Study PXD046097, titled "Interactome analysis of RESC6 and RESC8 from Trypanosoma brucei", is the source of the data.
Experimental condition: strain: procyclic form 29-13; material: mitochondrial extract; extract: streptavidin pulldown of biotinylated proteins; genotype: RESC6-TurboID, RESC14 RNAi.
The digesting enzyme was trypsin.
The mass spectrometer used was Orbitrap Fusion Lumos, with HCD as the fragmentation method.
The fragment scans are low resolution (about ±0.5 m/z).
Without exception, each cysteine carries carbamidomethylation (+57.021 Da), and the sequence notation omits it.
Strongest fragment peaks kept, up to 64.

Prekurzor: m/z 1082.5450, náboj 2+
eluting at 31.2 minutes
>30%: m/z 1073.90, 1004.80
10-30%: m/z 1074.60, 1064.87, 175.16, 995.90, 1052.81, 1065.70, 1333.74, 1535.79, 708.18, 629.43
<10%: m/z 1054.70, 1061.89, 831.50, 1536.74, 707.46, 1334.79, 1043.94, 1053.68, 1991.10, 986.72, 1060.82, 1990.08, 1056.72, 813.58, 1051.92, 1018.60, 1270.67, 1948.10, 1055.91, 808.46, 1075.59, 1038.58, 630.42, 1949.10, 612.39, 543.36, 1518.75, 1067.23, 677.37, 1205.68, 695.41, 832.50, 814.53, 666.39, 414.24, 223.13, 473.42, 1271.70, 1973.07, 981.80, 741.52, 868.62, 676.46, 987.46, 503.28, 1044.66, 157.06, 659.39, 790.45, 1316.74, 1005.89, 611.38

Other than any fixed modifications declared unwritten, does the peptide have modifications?
None.

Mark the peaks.
175.16: y1 +R
629.43: y5
831.50: y7 +SD
1004.80: y17^2
414.24: b3 +RQE
543.36: b4 +E
741.52: b6 +VV
1333.74: b11
1535.79: b13 +SD
611.38: y5-18
612.39: y5-17
813.58: y7-18
1316.74: b11-17
1518.75: b13-17
1973.07: b17-17
995.90: b17^2 or y17-18^2
1073.90: precursor-18^2
630.42: y5 13C
832.50: y7 13C
1334.79: b11 13C
1536.74: b13 13C

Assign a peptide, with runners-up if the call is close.
RQEEVVYVTNDSDQGLRR
Estimated confidence: near certain
Alternative assignments: nothing close

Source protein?
Uncharacterized protein (Tb08.5H5.480, Q57UJ2), residues 1549 to 1566.

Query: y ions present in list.
y1, y5, y7 and y17.

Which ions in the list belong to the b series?
b3, b4, b6, b11 and b13.